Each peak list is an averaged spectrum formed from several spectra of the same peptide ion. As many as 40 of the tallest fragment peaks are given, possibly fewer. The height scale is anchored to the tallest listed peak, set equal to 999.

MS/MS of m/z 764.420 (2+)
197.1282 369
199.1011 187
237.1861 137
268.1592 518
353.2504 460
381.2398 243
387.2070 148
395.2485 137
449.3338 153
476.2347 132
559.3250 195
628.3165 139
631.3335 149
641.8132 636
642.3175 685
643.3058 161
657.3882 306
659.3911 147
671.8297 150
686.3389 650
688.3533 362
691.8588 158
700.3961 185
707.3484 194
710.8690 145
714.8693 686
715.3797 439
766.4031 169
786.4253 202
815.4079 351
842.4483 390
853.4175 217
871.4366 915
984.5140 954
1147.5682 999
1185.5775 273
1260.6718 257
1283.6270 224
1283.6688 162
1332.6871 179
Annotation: 197.13 = b2, 199.10 = int. PT, 268.16 = b3, 353.25 = a4, 381.24 = b4, 657.39 = b6, 686.34 = y6, 714.87 = y13++, 715.38 = y13++ isotope, 842.45 = b8, 853.42 = y8-H2O, 871.44 = y8, 984.51 = y9, 1147.57 = y10, 1260.67 = y11
Candidate peptides:
- VPAIYLGQPTHGFK - 0.99
Modifications: none | Calculated monoisotopic mass: 1526.8245 Da | Backbone bonds with an ion: 7 of 13

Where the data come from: Sample organism: Zea mays. Fragmentation technique: CID.